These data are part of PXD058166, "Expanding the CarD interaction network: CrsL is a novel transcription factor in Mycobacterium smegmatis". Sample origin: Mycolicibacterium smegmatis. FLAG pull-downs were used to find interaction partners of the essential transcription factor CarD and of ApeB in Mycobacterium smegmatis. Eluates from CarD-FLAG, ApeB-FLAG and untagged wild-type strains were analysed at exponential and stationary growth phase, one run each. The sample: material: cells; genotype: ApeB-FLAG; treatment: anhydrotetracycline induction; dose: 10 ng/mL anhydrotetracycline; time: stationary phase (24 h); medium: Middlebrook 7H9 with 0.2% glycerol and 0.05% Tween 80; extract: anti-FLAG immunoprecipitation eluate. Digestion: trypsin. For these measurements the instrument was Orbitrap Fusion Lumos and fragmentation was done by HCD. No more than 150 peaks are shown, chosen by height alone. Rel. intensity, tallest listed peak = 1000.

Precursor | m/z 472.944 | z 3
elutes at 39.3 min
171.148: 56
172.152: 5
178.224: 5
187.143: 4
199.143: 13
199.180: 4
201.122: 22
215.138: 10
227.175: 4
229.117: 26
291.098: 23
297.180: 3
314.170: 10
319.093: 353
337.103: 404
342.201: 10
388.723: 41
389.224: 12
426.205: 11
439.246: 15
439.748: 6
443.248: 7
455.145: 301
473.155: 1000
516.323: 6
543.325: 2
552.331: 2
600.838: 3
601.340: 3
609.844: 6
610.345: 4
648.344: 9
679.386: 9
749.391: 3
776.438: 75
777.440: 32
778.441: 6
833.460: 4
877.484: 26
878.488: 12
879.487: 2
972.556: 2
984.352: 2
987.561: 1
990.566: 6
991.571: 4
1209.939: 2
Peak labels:
516.323	y5
679.386	y6
776.438	y7
388.723	y7 2+
877.484	y8
439.246	y8 2+
990.566	y9
552.331	y10 2+
609.844	y11 2+
199.143	b2
314.170	b3
972.556	y9-H2O
543.325	y10-H2O 2+
600.838	y11-H2O 2+
171.148	a2
172.152	a2 isotope
389.224	y7 2+ isotope
439.748	y8 2+ isotope
601.340	y11-H2O 2+ isotope
610.345	y11 2+ isotope
777.440	y7 isotope
778.441	y7 2nd isotope
878.488	y8 isotope
879.487	y8 2nd isotope
991.571	y9 isotope
Peptide candidates: {"VVDLLTPYVRGGK": "99%"}
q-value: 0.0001
Protein: ATP synthase subunit beta (atpD, A0R200)
Protein positions: 143-155